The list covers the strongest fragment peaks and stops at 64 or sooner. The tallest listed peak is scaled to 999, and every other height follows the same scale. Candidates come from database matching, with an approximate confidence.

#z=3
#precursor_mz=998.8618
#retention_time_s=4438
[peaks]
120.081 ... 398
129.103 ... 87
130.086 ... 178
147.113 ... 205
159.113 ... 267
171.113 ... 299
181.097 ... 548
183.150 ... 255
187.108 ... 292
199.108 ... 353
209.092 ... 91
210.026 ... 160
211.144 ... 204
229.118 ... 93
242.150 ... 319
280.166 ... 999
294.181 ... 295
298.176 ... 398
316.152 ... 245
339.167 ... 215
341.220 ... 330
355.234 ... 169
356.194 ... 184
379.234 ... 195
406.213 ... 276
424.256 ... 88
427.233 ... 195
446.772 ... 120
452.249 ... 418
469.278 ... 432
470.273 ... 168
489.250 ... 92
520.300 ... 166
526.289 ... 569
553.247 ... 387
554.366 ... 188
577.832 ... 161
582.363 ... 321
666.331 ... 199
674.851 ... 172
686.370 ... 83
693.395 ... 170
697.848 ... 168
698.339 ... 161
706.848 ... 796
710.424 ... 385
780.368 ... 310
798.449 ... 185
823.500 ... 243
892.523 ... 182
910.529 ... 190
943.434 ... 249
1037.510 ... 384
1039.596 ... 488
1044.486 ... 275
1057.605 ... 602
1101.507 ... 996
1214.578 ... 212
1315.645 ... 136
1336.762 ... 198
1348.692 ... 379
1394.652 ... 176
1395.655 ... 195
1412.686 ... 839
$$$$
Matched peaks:
ion	m/z
immonium F	120.08
y1-H2O	129.10
y1-NH3	130.09
y1	147.11
int. SV-CO	159.11
int. GL	171.11
int. PT-H2O	181.10
int. PL-CO	183.15
int. SV	187.11
int. PT	199.11
int. PL	211.14
int. VE	229.12
b2	242.15
int. PLS-H2O	280.17
int. PLS	298.18
int. SVE	316.15
b4-NH3	339.17
int. GGLI	341.22
int. LIQ	355.23
b4	356.19
y3	406.21
b5-NH3	452.25
b5	469.28
y4-CH4SO	489.25
int. PLSVE	526.29
y4	553.25
a6	554.37
b6	582.36
y5	666.33
y12-CH4SO²⁺	674.85
b7-NH3	693.40
y12-H2O²⁺	697.85
y12-NH3²⁺	698.34
y12²⁺	706.85
b7	710.42
y6	780.37
b8	823.50
b9-H2O	892.52
b9	910.53
y7	943.43
y9-CH4SO	1037.51
b10-H2O	1039.60
y8	1044.49
b10	1057.61
y9	1101.51
y10	1214.58
y11	1315.65
b13-H2O	1336.76
y24²⁺	1348.69
y12-NH3	1395.66
y12	1412.69
Candidate: LQGGLIQLSFPLSVEPTLGTYNIM(+15.99)MQK (95%)
Modified residues: oxidation on M24
Molecular formula: C135H220N32O40S2
Mass error: +1.0 ppm
Share of listed intensity explained: 89%
Cleavages seen: 20 of 26
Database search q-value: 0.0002
Protein match: Pregnancy zone protein-like (PZP, A0ABI7YCX2)
Position in protein: 180-206
Protein's organism: Felis catus
Order not shown by the fragments: L1-Q2, P11-E15, M25-Q26

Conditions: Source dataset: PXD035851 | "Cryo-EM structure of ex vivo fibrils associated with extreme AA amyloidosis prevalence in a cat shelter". The sample was taken from Felis catus. Experimental condition: strain: domestic short hair; material: kidney; health: AA amyloidosis with renal failure; setting: animal shelter. Digested with trypsin. For these measurements the instrument was Q Exactive and fragmentation was done by HCD.